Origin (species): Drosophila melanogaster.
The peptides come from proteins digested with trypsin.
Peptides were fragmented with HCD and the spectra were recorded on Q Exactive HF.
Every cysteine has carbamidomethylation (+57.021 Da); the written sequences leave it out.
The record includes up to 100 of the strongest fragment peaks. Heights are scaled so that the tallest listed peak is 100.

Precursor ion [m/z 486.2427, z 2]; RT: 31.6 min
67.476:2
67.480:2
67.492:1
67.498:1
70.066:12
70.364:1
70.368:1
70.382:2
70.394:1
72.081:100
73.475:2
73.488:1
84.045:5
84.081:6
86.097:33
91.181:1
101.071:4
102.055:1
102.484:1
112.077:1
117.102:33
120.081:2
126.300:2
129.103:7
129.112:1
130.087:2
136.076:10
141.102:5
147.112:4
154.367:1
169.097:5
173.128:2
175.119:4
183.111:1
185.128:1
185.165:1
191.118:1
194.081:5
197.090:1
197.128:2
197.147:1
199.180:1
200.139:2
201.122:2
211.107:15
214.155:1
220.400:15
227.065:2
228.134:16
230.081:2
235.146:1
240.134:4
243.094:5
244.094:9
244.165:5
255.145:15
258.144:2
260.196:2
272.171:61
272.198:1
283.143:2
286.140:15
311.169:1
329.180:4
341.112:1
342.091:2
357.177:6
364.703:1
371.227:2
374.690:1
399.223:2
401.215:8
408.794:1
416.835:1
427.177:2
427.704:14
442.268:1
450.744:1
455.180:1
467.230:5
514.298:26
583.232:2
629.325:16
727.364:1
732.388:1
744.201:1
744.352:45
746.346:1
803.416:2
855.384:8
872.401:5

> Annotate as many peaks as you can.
{"y1+ +R": 175.119, "y2+ +P": 272.171, "y3+ +E": 401.215, "y4+ +L": 514.298, "y5+ +D": 629.325, "y6+ +D": 744.352, "b2+ +VQ": 228.134, "y2-NH3+": 255.145, "y7-NH3+": 855.384, "y7-H2O++": 427.704, "b2-NH3+": 211.107, "a2+": 200.139, "internal QD": 244.094, "P immonium": 70.066, "V immonium": 72.081, "E-H2O immonium": 84.045, "L/I immonium": 86.097, "Q immonium": 101.071, "E immonium": 102.055, "R immonium": 129.112}

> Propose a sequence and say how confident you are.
{"VQDDLEPR": "99%"}